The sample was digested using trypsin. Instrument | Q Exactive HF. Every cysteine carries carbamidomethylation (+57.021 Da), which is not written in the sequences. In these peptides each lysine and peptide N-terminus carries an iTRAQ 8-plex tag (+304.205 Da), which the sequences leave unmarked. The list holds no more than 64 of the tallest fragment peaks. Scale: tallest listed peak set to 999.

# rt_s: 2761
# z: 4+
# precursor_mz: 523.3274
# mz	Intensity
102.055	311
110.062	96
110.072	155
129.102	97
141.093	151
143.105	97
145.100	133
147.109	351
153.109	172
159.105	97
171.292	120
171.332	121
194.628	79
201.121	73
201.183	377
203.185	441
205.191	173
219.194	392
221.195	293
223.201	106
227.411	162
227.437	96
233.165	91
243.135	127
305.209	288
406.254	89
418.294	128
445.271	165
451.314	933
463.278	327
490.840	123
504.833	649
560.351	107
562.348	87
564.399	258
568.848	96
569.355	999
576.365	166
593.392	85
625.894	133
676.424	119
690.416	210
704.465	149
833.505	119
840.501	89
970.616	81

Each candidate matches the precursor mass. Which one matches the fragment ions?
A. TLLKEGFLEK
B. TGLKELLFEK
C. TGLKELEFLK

Option: C; peptide: TGLKELEFLK. Matched b and y ions stand at 5 for A, 9 for B and 11 for C.

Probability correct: 0.99
Peak identities:
102.055	imm(E)
305.209	intact tag
406.254	b1+
445.271	b2-H2O+
451.314	y1+
463.278	b2+
504.833	b4++
560.351	b5-H2O++
562.348	y9+++
564.399	y2+
569.355	b5++
576.365	b3+
625.894	b6++
690.416	b7++
840.501	y4+